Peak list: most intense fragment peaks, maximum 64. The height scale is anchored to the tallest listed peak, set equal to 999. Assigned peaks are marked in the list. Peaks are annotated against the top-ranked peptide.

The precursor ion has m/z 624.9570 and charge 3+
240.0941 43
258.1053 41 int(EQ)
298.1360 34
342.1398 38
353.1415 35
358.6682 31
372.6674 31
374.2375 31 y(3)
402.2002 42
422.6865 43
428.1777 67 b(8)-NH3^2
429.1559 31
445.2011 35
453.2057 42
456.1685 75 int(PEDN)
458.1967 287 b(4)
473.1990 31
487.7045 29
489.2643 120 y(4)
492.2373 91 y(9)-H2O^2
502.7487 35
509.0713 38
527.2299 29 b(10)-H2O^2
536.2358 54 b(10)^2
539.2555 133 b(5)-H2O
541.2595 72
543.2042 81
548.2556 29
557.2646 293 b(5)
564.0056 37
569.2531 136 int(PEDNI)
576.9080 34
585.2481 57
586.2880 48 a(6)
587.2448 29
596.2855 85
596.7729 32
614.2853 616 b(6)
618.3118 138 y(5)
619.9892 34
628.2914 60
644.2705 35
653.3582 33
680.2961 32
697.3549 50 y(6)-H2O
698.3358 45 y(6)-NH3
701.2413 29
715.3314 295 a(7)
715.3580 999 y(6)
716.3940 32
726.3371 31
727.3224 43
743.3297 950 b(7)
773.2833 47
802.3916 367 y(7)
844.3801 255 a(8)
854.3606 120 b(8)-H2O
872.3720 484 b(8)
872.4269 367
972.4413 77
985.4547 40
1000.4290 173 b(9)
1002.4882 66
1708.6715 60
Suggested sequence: ERGDVGEEQASPEDNIK - 0.99
Modified residues: none; Formula: C75H121N23O33; Monoisotopic mass: 1871.8497 Da; Explained intensity: 75%; Cleavages seen: 11 of 16; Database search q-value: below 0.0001

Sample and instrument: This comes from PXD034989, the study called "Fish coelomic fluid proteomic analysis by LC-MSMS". Peptides were produced with trypsin as the protease. The mass spectrometer was timsTOF Pro.